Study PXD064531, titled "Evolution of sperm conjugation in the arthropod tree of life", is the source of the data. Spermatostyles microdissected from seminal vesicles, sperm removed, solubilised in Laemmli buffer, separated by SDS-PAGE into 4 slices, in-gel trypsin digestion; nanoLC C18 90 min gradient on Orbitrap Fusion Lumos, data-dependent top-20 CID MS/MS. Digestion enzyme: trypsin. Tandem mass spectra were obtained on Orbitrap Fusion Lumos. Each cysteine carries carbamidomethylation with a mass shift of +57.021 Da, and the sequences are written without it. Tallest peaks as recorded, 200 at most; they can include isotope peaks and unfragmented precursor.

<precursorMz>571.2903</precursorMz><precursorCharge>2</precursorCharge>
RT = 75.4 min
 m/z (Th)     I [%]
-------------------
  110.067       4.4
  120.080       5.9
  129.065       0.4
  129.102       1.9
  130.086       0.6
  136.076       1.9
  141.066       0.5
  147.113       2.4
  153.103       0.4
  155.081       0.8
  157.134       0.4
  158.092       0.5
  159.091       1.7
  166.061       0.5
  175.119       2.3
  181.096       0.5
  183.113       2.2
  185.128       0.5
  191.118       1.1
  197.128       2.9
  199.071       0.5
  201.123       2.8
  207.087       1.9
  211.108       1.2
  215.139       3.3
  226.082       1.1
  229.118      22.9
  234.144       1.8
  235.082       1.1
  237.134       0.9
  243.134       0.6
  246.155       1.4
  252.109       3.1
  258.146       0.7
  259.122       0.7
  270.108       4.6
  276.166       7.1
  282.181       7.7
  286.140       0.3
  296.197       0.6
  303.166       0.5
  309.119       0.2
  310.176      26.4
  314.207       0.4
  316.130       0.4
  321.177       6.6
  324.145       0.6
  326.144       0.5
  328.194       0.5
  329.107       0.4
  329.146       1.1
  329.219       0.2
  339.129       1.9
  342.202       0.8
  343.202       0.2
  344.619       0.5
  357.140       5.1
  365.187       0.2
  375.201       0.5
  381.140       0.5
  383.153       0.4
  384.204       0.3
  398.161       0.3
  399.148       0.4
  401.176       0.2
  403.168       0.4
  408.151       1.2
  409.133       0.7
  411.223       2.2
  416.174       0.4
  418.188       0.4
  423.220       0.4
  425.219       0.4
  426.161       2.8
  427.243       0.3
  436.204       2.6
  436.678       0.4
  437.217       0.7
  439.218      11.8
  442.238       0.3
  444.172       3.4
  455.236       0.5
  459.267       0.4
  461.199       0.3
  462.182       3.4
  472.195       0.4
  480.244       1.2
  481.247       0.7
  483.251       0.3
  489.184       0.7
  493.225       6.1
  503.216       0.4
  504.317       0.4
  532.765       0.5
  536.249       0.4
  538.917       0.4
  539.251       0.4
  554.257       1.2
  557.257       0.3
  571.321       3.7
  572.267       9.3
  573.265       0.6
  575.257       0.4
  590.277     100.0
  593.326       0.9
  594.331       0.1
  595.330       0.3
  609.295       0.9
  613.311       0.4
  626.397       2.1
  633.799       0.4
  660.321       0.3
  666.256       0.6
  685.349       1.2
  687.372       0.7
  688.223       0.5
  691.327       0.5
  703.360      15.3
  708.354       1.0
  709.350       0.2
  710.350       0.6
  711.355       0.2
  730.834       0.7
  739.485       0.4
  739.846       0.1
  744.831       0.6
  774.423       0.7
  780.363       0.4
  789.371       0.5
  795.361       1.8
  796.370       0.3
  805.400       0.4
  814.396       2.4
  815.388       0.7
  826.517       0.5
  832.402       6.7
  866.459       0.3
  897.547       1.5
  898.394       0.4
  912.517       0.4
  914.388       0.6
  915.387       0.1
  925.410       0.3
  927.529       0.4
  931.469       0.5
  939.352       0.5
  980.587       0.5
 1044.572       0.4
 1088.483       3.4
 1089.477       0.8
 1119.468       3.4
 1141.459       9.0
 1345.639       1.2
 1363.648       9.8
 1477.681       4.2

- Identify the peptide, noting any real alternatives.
  [Gln->pyro-Glu]-QVVEIPGDSSK
Reliability: 0.99

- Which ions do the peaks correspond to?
  129.10	y1-H2O
130.09	y1-NH3
147.11	y1
155.08	int(PG)
183.11	a2
201.12	int(VE-CO)
211.11	b2
215.14	int(EI-CO)
229.12	int(VE)
234.14	y2
243.13	int(EI)
270.11	int(PGD)
282.18	a3
303.17	y3-H2O
310.18	b3
321.18	y3
342.20	int(VEI)
357.14	int(PGDS)
411.22	a4
418.19	y4-H2O
436.20	y4
439.22	b4
444.17	int(PGDSS)
493.23	y5
590.28	y6
685.35	y7-H2O
703.36	y7
814.40	y8-H2O
832.40	y8
931.47	y9

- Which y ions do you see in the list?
  y1, y2, y3, y4, y5, y6, y7, y8 and y9.

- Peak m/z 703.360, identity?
  The peak at m/z 703.360 is the ion y7, which here means the last 7 residues (IPGDSSK), charge 1+.

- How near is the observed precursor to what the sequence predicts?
  Error in ppm: -0.2 (calculated m/z 571.2904).

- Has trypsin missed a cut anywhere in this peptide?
  No.